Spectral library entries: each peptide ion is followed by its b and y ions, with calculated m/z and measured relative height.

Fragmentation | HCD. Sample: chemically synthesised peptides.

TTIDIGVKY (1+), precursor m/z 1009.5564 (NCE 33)
203.10(36) [b2+]; 310.18(79) [y2+]; 316.19(6) [b3+]; 409.24(14) [y3+]
431.21(100) [b4+]; 466.27(46) [y4+]; 544.30(11) [b5+]; 579.35(46) [y5+]
601.32(31) [b6+]; 694.38(19) [y6+]; 700.39(14) [b7+]; 807.46(9) [y7+]
828.48(2) [b8+]; 908.51(4) [y8+]

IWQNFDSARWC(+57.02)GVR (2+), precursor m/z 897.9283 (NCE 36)
175.12(52) [y1+]; 300.17(31) [b2+]; 331.21(10) [y3+]; 428.23(11) [b3+]
491.24(11) [y4+]; 496.25(100) [y8++]; 553.76(4) [y9++]; 627.30(3) [y10++]
677.32(24) [y5+]; 684.32(8) [y11++]; 748.35(12) [y12++]; 833.42(3) [y6+]
841.39(20) [y13++]; 991.49(13) [y8+]; 1118.54(3) [b9+]

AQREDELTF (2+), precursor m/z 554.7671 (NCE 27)
166.09(51) [y1+]; 200.10(2) [b2+]; 267.13(60) [y2+]; 356.20(3) [b3+]
365.16(6) [b6++]; 421.70(8) [b7++]; 472.23(31) [b8++]; 485.25(1) [b4+]
600.27(10) [b5+]; 729.32(49) [b6+]; 842.40(100) [b7+]; 909.43(2) [y7+]
943.45(45) [b8+]

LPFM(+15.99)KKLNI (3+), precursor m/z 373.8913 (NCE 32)
132.10(40) [y1+]; 211.14(14) [b2+]; 246.14(26) [y2+]; 358.21(6) [b3+]
381.22(30) [b6++]; 381.73(22) [y6++]; 437.76(5) [b7++]; 455.26(47) [y7++]
487.32(51) [y4+]; 494.79(7) [b8++]; 503.79(100) [y8++]; 505.25(3) [b4+]
615.42(52) [y5+]; 633.34(8) [b5+]; 762.45(44) [y6+]; 909.52(28) [y7+]

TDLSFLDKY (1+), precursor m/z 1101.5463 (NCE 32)
182.08(5) [y1+]; 217.08(67) [b2+]; 310.18(100) [y2+]; 330.17(93) [b3+]
417.20(97) [b4+]; 425.20(83) [y3+]; 538.29(51) [y4+]; 564.27(75) [b5+]
677.35(26) [b6+]; 685.36(55) [y5+]; 772.39(34) [y6+]; 792.38(26) [b7+]
885.47(43) [y7+]; 920.47(11) [b8+]

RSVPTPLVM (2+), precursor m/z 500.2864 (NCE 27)
150.06(25) [y1+]; 249.13(23) [y2+]; 319.68(27) [b6++]; 343.21(3) [b3+]
376.23(11) [b7++]; 425.76(3) [b8++]; 459.26(5) [y4+]; 541.31(32) [b5+]
751.45(100) [b7+]; 850.51(30) [b8+]

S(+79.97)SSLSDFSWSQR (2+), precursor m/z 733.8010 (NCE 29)
175.12(7) [y1+]; 255.04(10) [b2+]; 303.18(5) [y2+]; 342.07(13) [b3+]
390.21(26) [y3+]; 563.27(2) [y9++]; 576.29(19) [y4+]; 663.32(37) [y5+]
810.39(30) [y6+]; 925.42(37) [y7+]; 1012.45(100) [y8+]; 1125.53(28) [y9+]
1212.56(3) [y10+]

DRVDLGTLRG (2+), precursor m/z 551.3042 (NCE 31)
272.14(5) [b2+]; 371.20(5) [b3+]; 486.23(30) [b4+]; 493.79(100) [y9++]
503.29(10) [y5+]; 513.79(16) [b9++]; 599.31(3) [b5+]; 616.38(39) [y6+]
656.34(4) [b6+]; 731.40(15) [y7+]; 757.38(14) [b7+]; 830.47(19) [y8+]
870.47(8) [b8+]

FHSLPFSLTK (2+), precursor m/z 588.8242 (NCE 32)
147.11(13) [y1+]; 248.16(23) [y2+]; 285.13(100) [b2+]; 298.18(1) [y5++]
361.24(5) [y3+]; 372.17(17) [b3+]; 448.28(10) [y4+]; 485.25(5) [b4+]
515.29(35) [y9++]; 582.30(1) [b5+]; 595.34(3) [y5+]; 692.40(62) [y6+]
729.37(2) [b6+]; 805.48(15) [y7+]; 816.40(4) [b7+]; 892.51(61) [y8+]
929.49(2) [b8+]; 1029.57(2) [y9+]

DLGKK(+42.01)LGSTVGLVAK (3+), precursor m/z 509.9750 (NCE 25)
147.11(2) [y1+]; 218.15(4) [y2+]; 229.12(17) [b2+]; 293.70(2) [y6++]
317.22(3) [y3+]; 344.22(2) [y7++]; 349.22(3) [b6++]; 377.73(8) [b7++]
387.74(1) [y8++]; 421.24(3) [b8++]; 430.30(2) [y4+]; 471.77(2) [b9++]
487.32(29) [y5+]; 521.30(1) [b10++]; 557.85(2) [y11++]; 584.34(4) [b5+]
586.39(16) [y6+]; 621.89(2) [y12++]; 650.40(100) [y13++]; 687.44(11) [y7+]
697.42(5) [b6+]; 754.45(8) [b7+]; 774.47(7) [y8+]; 831.49(12) [y9+]
841.48(3) [b8+]; 942.53(3) [b9+]; 944.58(2) [y10+]; 1114.68(1) [y11+]